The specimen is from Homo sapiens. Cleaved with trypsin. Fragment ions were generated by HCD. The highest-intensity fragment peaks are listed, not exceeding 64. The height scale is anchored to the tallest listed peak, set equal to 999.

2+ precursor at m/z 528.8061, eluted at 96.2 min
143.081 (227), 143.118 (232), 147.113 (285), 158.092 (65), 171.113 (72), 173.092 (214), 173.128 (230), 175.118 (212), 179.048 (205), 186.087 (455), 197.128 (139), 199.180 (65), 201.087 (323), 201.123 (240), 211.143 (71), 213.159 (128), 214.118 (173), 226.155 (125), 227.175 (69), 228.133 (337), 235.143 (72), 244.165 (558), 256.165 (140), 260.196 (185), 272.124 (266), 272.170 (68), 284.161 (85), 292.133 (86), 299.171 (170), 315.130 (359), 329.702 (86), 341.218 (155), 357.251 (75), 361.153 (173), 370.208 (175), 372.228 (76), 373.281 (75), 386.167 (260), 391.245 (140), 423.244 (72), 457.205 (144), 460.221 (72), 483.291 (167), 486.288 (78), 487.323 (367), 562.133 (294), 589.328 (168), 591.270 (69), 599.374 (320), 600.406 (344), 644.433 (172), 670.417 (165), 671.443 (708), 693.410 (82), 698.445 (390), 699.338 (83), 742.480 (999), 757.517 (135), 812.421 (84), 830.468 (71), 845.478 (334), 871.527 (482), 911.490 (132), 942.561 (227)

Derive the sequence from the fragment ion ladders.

With m/z 528.8061 and charge 2+, the precursor has a neutral mass of 1055.598 Da.

y fragments, read from the C-terminus, starting with one water and one proton (19.018):
y1 147.113: +128.095 = K
y2 260.196: +113.083 = L/I
y3 373.281: +113.085 = L/I
y4 487.323: +114.042 = N
y5 600.406: +113.083 = L/I
y6 671.443: +71.037 = A
y7 742.480: +71.037 = A
y8 871.527: +129.047 = E
y9 942.561: +71.034 = A
From the last y ion to the whole peptide (MH+): 114.04 = a gap consistent with N, or G + G

The b series goes from the N-terminus, and its starting value is a proton (1.007):
b2 186.087: +185.080 = maybe A + N, or G + Q; order not shown
b3 315.130: +129.043 = E
b4 386.167: +71.037 = A
b5 457.205: +71.038 = A

Combined: <114.04>AEAALNLLK. These steps give only the mass of each gap. Each L may be isoleucine.

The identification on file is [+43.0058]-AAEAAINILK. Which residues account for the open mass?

[+43.0058]-A accounts for the 114.04 gap (calc. 114.043).
Its calculated mass is 1055.598 Da, and the precursor gives 1055.598.

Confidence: 0.99
Assigned peaks: 147.11 (y1), 158.09 (a2), 186.09 (b2), 256.17 (int(AAI)), 260.20 (y2), 272.12 (int(AEA)), 299.17 (int(AIN)), 315.13 (b3), 341.22 (int(INI)), 370.21 (int(AAIN)), 373.28 (y3), 386.17 (b4), 457.21 (b5), 487.32 (y4), 600.41 (y5), 671.44 (y6), 742.48 (y7), 871.53 (y8), 942.56 (y9)